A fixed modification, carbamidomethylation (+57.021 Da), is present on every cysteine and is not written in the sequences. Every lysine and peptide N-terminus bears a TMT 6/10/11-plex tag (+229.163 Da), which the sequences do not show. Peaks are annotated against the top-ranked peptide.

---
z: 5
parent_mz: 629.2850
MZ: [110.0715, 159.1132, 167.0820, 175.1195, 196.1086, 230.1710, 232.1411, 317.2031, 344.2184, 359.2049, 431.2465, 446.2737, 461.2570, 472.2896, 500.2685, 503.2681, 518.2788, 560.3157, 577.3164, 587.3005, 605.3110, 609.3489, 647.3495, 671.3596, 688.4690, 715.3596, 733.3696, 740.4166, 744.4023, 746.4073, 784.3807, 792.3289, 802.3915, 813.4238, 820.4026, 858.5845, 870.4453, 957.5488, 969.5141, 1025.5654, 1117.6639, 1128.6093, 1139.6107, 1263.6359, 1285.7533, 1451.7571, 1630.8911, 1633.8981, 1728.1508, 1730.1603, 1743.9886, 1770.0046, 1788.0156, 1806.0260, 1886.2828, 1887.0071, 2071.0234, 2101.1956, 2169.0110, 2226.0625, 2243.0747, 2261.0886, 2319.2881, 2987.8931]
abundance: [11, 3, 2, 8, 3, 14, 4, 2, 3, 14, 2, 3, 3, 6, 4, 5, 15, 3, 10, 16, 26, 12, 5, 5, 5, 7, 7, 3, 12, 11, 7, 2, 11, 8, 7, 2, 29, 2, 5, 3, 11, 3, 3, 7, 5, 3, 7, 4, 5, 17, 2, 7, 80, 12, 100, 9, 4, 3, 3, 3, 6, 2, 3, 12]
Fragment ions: y1+ +R (175.1195), y3+ +PS (359.2049), y4+ +I (472.2896), y5+ +H (609.3489), y6+ +H (746.4073), b1+ +S (317.2031), b3+ +GS (461.2570), b4+ +G (518.2788), b5+ +S (605.3110), y9-H3PO4+ (1025.5654), y10-H3PO4+ (1139.6107), y13-H3PO4+ (1451.7571), y19-H3PO4+ (2169.0110), b4-H2O+ (500.2685), b5-H2O+ (587.3005), a5+ (577.3164), immonium H (110.0715), tag ion (230.1710)
Candidate: SGSGSVGNGSSRYS(ph)PSQNS(ph)PIHHIPSR with an M+1 precursor (confidence 0.40); SGSGSVGNGSS(ph)RYSPSQNS(ph)PIHHIPSR with an M+1 precursor (confidence 0.15); SGSGSVGNGS(ph)SRYSPSQNS(ph)PIHHIPSR with an M+1 precursor (confidence 0.10); SGSGSVGN(deam)GS(ph)S(ph)RYSPSQNSPIHHIPSR (confidence 0.10)

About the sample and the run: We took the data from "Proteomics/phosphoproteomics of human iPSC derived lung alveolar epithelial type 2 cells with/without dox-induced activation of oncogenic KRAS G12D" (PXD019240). This one is from Homo sapiens. The sample: strain: iPSC line with NKX2-1 GFP and SFTPC tdTomato reporters; material: iPSC-derived alveolar epithelial type 2 cells; genotype: doxycycline-inducible KRAS G12D in AAVS1; extract: phosphopeptide enrichment; tmt mix: doxycycline vs vehicle. Proteins were cut into peptides with trypsin. The spectra were recorded on Q Exactive HF-X. Fragment peaks have been charge-reduced to 1+ wherever their charge could be determined.